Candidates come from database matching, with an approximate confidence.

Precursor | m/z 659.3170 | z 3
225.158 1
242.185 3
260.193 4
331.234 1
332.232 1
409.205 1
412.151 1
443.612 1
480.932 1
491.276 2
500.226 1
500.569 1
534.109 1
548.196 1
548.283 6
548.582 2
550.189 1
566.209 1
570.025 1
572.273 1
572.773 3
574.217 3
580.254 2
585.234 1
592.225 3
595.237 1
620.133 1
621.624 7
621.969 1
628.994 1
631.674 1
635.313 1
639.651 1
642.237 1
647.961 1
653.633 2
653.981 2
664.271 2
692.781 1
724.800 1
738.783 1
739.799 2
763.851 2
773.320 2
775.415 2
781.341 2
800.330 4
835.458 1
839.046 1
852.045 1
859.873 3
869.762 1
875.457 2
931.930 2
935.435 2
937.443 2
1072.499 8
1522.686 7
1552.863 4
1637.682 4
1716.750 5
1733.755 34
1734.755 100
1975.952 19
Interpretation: LKPDYSEAHC[Carbamidomethyl]NLGC[Carbamidomethyl]ALK
Match probability: 99%
Molecular formula: C84H134N24O27S2 | Calculated mass: 1974.9292 Da | Backbone bonds with an ion: 11 of 16 | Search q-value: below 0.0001 | Stretches of unproven order: Y5-E7, N11-L12, G13-C14, L16-K17
Peak labels:
225.158 → b2-NH3
242.185 → b2
260.193 → y2
331.234 → y3
548.283 → y5
572.273 → y10++
592.225 → int PDYSE
621.624 → y16+++
653.633 → prec-NH3+++
775.415 → y7
931.930 → y16++
935.435 → y8
1072.499 → y9
1522.686 → y13
1637.682 → y14
1716.750 → b15
1734.755 → y15

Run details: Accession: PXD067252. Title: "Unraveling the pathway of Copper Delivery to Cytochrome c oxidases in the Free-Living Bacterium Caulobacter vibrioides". Species of origin: Caulobacter vibrioides NA1000. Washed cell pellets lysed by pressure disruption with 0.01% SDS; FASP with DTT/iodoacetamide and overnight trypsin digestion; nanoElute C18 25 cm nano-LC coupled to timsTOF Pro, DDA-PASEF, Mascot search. The sample: strain: NA1000; material: whole cells. Proteins were digested with trypsin. Recorded on timsTOF Pro.